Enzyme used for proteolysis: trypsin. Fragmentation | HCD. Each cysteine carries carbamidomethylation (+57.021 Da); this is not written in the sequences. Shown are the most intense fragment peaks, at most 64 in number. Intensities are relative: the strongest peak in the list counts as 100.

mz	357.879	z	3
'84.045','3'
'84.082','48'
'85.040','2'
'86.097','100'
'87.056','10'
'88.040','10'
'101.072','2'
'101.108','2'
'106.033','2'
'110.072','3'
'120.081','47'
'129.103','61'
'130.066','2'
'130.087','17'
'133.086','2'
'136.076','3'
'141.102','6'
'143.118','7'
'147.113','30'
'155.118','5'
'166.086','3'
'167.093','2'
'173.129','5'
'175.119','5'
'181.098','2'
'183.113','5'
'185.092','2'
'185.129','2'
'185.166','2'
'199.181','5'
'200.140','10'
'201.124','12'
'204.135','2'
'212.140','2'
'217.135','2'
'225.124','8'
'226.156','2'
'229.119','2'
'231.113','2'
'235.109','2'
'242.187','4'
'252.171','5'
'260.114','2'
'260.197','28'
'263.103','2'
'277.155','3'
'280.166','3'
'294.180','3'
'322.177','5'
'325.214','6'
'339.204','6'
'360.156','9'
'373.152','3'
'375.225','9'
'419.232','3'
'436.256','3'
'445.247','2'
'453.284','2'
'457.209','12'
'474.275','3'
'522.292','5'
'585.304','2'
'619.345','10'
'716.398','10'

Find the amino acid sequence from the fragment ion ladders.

The precursor's neutral mass is 1070.615 Da, given m/z 357.879 and charge 3+.

In the y series, reading runs from the C-terminus and begins at water plus a proton (19.018):
y1 147.113: +128.095 = K
y2 260.197: +113.084 = L/I
y3 375.225: +115.028 = D
y4 522.292: +147.067 = F
y5 619.345: +97.053 = P
y6 716.398: +97.053 = P
MH+ exceeds the last y ion by 355.22, corresponding to an unassigned stretch

What the steps support is [gap 355.22]PPFDLK; they leave the rest open. Each L may be isoleucine.

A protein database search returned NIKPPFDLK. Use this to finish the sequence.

- NIK: calculated 355.222, observed 355.22
Total: 1070.612 Da calculated, 1070.615 Da from the precursor.

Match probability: 0.99
Peak annotations: immonium K-NH3 = 84.082, immonium L/I = 86.097, a1 = 87.056, immonium D = 88.040, immonium K = 101.108, immonium F = 120.081, y1-H2O = 129.103, y1-NH3 = 130.087, y1 = 147.113, a2 = 200.140, internal-DL-CO = 201.124, internal-KP = 226.156, internal-DL = 229.119, internal-FD-CO = 235.109, y2-H2O = 242.187, y2 = 260.197, internal-FD = 263.103, b3-NH3 = 339.204, internal-PFD = 360.156, y3 = 375.225, b4-NH3 = 436.256, b4 = 453.284, internal-PPFD = 457.209, y4 = 522.292, y5 = 619.345, y6 = 716.398